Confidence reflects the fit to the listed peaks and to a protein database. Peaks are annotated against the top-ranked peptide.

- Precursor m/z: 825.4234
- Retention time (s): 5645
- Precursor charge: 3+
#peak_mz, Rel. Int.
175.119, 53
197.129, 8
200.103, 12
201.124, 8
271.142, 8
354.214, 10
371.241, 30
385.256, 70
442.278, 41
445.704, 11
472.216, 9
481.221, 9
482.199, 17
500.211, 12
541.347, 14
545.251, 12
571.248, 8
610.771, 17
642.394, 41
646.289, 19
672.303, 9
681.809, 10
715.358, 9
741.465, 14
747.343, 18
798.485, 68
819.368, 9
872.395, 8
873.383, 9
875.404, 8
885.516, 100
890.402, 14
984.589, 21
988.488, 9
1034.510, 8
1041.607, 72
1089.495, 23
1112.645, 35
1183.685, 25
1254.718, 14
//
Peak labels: y1 = 175.119, y3 = 371.241, y4 = 442.278, y5 = 541.347, y6 = 642.394, y7 = 741.465, y8 = 798.485, y9 = 885.516, y10 = 984.589, y11 = 1041.607, y12 = 1112.645, y13 = 1183.685, y14 = 1254.718, b5 = 500.211, b6 = 571.248, b7 = 672.303, b8 = 819.368, b9 = 890.402, b11 = 1089.495, y3-17 = 354.214, b5-18 = 482.199, b9-18 = 872.395, b9-17 = 873.383, a5 = 472.216, internal PV = 197.129, internal AQ = 200.103, internal VT = 201.124, internal AAQ = 271.142
Best match: EANNAATFAAQMAAAGVSGVTVAPVR
Confidence: confident
Competing matches: none close
Mods: none | Formula: C105H172N32O35S | Calculated mass: 2473.2384 Da | Intensity explained: 78% | Bonds covered: 19 of 25 | From protein: Protein kinase domain-containing protein (CHLRE_06g269801v5, A0A2K3DN84) | Residues: 596-621 | Neutral mass: 2473.248 Da | Order not shown by the fragments: E1-A5, A10-Q11, P24-V25

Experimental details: The sample was taken from Chlamydomonas reinhardtii. The digesting enzyme was trypsin. Instrument used: Orbitrap Exploris 480.